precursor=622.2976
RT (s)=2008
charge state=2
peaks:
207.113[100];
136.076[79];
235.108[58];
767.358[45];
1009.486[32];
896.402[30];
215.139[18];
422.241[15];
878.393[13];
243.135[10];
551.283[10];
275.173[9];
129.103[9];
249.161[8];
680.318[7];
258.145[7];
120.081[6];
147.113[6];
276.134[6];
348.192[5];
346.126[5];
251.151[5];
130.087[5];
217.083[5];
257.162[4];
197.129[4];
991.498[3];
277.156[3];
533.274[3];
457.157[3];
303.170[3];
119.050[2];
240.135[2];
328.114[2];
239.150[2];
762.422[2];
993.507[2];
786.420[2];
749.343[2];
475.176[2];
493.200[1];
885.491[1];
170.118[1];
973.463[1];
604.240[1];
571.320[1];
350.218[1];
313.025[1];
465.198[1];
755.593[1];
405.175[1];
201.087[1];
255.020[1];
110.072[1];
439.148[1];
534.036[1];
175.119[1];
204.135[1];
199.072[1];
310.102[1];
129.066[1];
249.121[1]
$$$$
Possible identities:
- AYLESEEFQK	secure, 99%
Chemical formula: C56H82N12O20; Calculated mass: 1242.5768 Da; Precursor mass error: +3.1 ppm; Explained intensity: 89%; Order not shown by the fragments: A1-Y2, S5-E6
What each peak is: {"120.081": "imm F", "129.103": "y1-H2O", "130.087": "y1-NH3", "136.076": "imm Y", "147.113": "y1", "199.072": "int ES-H2O", "207.113": "a2", "215.139": "int LE-CO", "217.083": "int ES", "235.108": "b2", "243.135": "int LE", "249.161": "int YL-CO", "257.162": "y2-H2O", "258.145": "y2-NH3", "275.173": "y2", "276.134": "int FQ", "277.156": "int YL", "328.114": "int ESE-H2O", "346.126": "int ESE", "348.192": "b3", "405.175": "int EFQ", "422.241": "y3", "533.274": "y4-H2O", "551.283": "y4", "749.343": "y6-H2O", "767.358": "y6", "878.393": "y7-H2O", "896.402": "y7", "1009.486": "y8"}

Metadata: This one is from Homo sapiens. Ion dissociation was performed by HCD.